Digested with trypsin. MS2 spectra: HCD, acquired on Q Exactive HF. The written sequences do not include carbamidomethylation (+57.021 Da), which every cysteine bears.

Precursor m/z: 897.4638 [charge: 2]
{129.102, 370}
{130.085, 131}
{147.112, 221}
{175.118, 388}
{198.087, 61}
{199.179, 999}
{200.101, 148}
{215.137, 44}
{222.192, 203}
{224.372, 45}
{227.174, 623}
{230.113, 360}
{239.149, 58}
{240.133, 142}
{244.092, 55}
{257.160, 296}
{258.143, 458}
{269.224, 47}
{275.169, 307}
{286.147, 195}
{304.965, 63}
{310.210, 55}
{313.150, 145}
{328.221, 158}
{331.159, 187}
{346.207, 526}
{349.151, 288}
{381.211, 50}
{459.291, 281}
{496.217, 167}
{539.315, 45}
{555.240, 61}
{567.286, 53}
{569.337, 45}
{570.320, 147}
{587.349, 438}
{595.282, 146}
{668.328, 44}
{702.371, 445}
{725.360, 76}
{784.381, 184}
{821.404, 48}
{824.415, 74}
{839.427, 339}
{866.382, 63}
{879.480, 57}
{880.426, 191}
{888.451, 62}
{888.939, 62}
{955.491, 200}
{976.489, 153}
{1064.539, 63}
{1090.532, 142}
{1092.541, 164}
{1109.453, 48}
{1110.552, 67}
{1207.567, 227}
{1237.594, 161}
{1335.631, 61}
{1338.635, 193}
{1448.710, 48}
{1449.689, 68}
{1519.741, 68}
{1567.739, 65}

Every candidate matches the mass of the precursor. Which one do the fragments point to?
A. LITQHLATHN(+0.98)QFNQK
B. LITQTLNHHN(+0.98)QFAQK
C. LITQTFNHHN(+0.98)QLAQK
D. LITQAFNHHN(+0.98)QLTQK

Answer: C
The b and y ion matches total 9 for A, 12 for B, 23 for C and 9 for D.

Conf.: 99%
Peaks accounted for: [(199.179, "a_2"), (227.174, "b_2"), (346.207, "y_3"), (258.143, "y_2-17"), (702.371, "y_6"), (587.349, "y_5"), (129.102, "y_1-18"), (230.113, "int TQ"), (839.427, "y_7"), (275.169, "y_2"), (257.160, "y_2-18"), (459.291, "y_4"), (1207.567, "b_10"), (147.112, "y_1"), (955.491, "b_8"), (1338.635, "y_11"), (331.159, "int TQT"), (784.381, "y_13^2+"), (1092.541, "b_9"), (1237.594, "y_10"), (328.221, "b_3"), (976.489, "y_8"), (200.101, "int AQ"), (570.320, "y_5-17"), (595.282, "b_10-18^2+"), (313.150, "int TQT-18"), (1090.532, "y_9"), (130.085, "y_1-17"), (824.415, "b_14^2+"), (1519.741, "b_13"), (1449.689, "y_12-17"), (1567.739, "y_13"), (888.939, "precursor-17^2+"), (888.451, "precursor-18^2+"), (1335.631, "b_11"), (244.092, "int N(+0.98)Q"), (310.210, "b_3-18"), (1448.710, "b_12"), (539.315, "b_5-18"), (215.137, "int IT"), (668.328, "b_11^2+")]